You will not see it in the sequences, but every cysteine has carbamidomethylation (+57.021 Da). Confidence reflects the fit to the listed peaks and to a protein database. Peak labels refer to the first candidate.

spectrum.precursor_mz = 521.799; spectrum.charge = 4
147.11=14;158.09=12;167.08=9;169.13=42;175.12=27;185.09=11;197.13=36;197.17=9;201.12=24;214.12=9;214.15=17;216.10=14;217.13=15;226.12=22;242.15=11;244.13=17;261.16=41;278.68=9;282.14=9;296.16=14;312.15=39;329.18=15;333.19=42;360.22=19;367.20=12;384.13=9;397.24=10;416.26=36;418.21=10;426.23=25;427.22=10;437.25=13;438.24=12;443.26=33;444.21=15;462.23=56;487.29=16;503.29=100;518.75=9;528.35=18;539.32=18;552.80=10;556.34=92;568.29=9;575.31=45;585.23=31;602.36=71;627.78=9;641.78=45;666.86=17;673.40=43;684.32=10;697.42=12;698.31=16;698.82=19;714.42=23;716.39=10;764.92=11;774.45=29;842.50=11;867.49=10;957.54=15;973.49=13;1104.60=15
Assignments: [(147.11, "y1 +K"), (261.16, "y2 +N"), (360.22, "y3 +V"), (714.42, "y7"), (957.54, "y9 +DK"), (1104.60, "y10 +F"), (552.80, "y10^2"), (666.86, "y12^2 +DI"), (716.39, "y13^2 +V"), (443.26, "b4"), (556.34, "b5 +L"), (278.68, "b5^2"), (867.49, "b8 +PVD"), (764.92, "b14^2"), (244.13, "y2-NH3"), (426.23, "b4-NH3"), (539.32, "b5-NH3"), (528.35, "a5"), (312.15, "internal PVD"), (329.18, "internal SQL"), (397.24, "internal TPVV")]
Best candidate: KVSQLPVDIFDKGTPVVNK [0.99]
Mods: none; Molecular formula: C95H158N24O28; Theoretical neutral mass: 2083.1677 Da; Explained intensity: 32%; Bond coverage: 12 of 18; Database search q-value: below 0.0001; Protein match: ABC transporter substrate-binding protein (IGS65_001420, A0AAX1K2Z9); Organism: Streptococcus mutans
Another precursor seems to contribute: QIAAAMTTTAVSGLAR, 3+, precursor 521.28. Ions: y1 175.12, b2 242.15, y4 416.26, y5 503.29, y6 602.36, y7 673.40, y8 774.45

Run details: Biological source: Streptococcus mutans serotype C. Streptococcus mutans wild type and deletion mutants of sortase A and the 4'-phosphopantetheinyl transferase Sfp were compared. These runs are the proteomes of cytoplasmic membrane preparations from each strain. The design tests how the gene deletions change the membrane proteome. The sample: material: cytoplasmic membrane; medium: Terleckyj defined medium; genotype: sfp deletion. Proteins were proteolysed with trypsin. Spectra from Q Exactive HF.